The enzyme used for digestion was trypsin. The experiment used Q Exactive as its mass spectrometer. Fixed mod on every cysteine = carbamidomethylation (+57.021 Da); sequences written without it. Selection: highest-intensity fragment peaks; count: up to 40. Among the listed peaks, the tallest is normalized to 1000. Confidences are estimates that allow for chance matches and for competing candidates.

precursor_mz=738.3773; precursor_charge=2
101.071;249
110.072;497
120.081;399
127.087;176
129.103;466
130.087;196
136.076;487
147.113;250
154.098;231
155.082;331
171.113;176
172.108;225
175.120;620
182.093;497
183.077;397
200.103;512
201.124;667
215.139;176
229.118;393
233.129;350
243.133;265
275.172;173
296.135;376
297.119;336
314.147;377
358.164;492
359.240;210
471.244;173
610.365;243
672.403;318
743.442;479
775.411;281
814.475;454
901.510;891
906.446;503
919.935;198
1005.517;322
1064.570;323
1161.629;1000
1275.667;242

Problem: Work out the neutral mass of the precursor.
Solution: M = (m/z − 1.00728) × 2 = 1474.740 Da.

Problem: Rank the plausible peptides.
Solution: DIELVMTQANVSR
P(correct): 99%
Next best: none

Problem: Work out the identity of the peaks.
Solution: Q immonium (101.071), y(1) (175.120), a(2) (201.124), b(2) (229.118), int. QAN (314.147), b(3) (358.164), b(4) (471.244), y(7) (775.411), y(8) (906.446), y(9) (1005.517)

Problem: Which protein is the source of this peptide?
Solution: Nascent polypeptide-associated complex subunit alpha (npc-1, Q7SI17), residues 165 to 177.

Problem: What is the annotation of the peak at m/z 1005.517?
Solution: Ion: y(9). m/z: 1005.517. Corresponds to the last 9 residues (VMTQANVSR), charge 1+.

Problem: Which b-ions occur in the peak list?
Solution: b2, b3 and b4.